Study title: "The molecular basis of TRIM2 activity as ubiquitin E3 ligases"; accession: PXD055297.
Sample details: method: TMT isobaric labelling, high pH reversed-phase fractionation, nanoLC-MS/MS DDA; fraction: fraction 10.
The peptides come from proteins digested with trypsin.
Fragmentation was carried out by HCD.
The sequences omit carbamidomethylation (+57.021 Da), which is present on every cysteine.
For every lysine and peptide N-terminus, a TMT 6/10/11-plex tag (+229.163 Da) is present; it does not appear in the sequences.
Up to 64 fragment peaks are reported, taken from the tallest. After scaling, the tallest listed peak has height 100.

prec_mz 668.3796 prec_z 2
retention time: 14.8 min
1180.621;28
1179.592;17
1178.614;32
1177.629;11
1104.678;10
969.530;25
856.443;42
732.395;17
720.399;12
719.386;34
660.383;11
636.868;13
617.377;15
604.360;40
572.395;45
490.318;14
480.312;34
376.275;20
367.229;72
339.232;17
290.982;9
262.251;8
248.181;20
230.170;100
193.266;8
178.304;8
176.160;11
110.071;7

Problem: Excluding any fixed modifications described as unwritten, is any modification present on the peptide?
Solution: No reportable modification.

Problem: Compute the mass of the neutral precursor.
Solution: Taking the proton mass 1.00728 off the m/z and then multiplying by 2 gives 1334.745 Da.

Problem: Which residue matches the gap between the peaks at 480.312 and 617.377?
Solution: The interval measures 137.065 and matches histidine (H), residue mass 137.059.

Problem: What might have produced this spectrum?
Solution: HIHDNNK (0.99)

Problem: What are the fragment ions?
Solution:
| m/z | ion |
|---|---|
| 110.071 | immonium H |
| 230.170 | tag ion |
| 339.232 | a1 |
| 367.229 | b1 |
| 376.275 | y1 |
| 480.312 | b2 |
| 490.318 | y2 |
| 604.360 | y3 |
| 617.377 | b3 |
| 719.386 | y4 |
| 732.395 | b4 |
| 856.443 | y5 |
| 969.530 | y6 |

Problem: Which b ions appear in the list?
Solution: b1, b2, b3 and b4.

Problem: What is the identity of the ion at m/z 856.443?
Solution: The ion observed at m/z 856.443 is y5. It represents the last 5 residues (HDNNK), charge 1+.

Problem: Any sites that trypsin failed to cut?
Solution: Zero.

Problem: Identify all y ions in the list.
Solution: y1, y2, y3, y4, y5 and y6.